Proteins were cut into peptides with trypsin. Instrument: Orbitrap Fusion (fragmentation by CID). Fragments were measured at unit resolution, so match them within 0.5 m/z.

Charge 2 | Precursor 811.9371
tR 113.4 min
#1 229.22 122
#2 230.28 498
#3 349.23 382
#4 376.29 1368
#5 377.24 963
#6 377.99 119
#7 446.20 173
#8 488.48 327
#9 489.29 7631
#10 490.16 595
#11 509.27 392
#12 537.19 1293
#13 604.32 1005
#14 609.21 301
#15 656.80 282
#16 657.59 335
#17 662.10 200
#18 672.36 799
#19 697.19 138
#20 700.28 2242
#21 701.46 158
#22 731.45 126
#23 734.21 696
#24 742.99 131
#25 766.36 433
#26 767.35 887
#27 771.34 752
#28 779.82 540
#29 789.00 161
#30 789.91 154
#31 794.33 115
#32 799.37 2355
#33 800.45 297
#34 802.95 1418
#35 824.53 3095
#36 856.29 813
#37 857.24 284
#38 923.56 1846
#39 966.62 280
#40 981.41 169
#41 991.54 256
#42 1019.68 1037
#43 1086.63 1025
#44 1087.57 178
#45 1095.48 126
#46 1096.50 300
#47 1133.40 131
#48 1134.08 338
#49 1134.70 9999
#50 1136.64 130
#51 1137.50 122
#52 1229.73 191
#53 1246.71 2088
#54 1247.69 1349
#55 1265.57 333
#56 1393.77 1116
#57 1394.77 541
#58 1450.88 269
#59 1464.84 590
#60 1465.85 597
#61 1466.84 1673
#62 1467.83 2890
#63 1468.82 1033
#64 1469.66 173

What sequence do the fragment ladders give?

For the precursor at m/z 811.9371 in charge state 2+, the neutral mass is 1621.860 Da.

Beginning at water plus a proton (19.018), read the y ions from the C-terminus:
y1 376.29: +357.27 = K(+229.16)
y2 489.29: +113.00 = L/I
y3 604.32: +115.03 = D
y4 767.35: +163.03 = Y
y5 824.53: +57.18 = G
y6 923.56: +99.03 = V
y7 1086.63: +163.07 = Y
y8 1246.71: +160.08 = C(+57.02)
Delta mass, final y ion to intact peptide (MH+): 376.16 = F with the terminal +229.16

Here is the b series, read from the N-terminus and starting from a proton (1.007):
b2 537.19: +536.18 = a gap that fits C(+57.02) + F, or C(+57.02) + M(+15.99), after taking off the terminal +229.16 (order open)
b3 700.28: +163.09 = Y
b4 799.37: +99.09 = V
b5 856.29: +56.92 = G
b6 1019.68: +163.39 = Y
b7 1134.70: +115.02 = D
MH+ minus water minus the last b ion: 470.16 = a gap that fits K(+229.16) + L/I (order open)

Record: peptide (+229.16)-FC(+57.02)YVGYDLK(+229.16), matched; mass 1621.858 Da, calculated. The mass differences alone cannot distinguish L from I.

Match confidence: 0.99
Fragment matches:
349.23 → a1
376.29 → y1
489.29 → y2
490.16 → y2 13C
509.27 → a2
537.19 → b2
604.32 → y3
672.36 → a3
700.28 → b3
701.46 → b3 13C
767.35 → y4
771.34 → a4
799.37 → b4
800.45 → b4 13C
802.95 → prec-H2O^2
824.53 → y5
856.29 → b5
857.24 → b5 13C
923.56 → y6
991.54 → a6
1019.68 → b6
1086.63 → y7
1087.57 → y7 13C
1134.70 → b7
1246.71 → y8